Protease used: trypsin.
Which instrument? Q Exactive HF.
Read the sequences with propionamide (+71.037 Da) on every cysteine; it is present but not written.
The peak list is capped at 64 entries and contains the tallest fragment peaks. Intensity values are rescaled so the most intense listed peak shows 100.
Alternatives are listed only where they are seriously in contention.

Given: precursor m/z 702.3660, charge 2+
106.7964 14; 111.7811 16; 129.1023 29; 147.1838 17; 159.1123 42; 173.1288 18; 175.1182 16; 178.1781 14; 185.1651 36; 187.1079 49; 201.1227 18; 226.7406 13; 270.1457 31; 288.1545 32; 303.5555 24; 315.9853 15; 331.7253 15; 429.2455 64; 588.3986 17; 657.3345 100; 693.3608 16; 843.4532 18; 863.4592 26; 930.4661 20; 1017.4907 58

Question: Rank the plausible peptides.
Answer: SVTVSSSVPMPAGGK
Est. probability: 0.99
Other possibilities: none

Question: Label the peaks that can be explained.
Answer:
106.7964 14 [?]; 111.7811 16 [?]; 129.1023 29 [y1-H2O]; 147.1838 17 [?]; 159.1123 42 [a2]; 173.1288 18 [int. VT-CO]; 175.1182 16 [?]; 178.1781 14 [?]; 185.1651 36 [?]; 187.1079 49 [b2]; 201.1227 18 [int. VT]; 226.7406 13 [?]; 270.1457 31 [b3-H2O]; 288.1545 32 [b3]; 303.5555 24 [?]; 315.9853 15 [?]; 331.7253 15 [?]; 429.2455 64 [y5]; 588.3986 17 [?]; 657.3345 100 [y7]; 693.3608 16 [parent-H2O++]; 843.4532 18 [y9]; 863.4592 26 [?]; 930.4661 20 [y10]; 1017.4907 58 [y11]

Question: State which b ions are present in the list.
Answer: b2 and b3.

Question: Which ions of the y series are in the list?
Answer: y5, y7, y9, y10 and y11.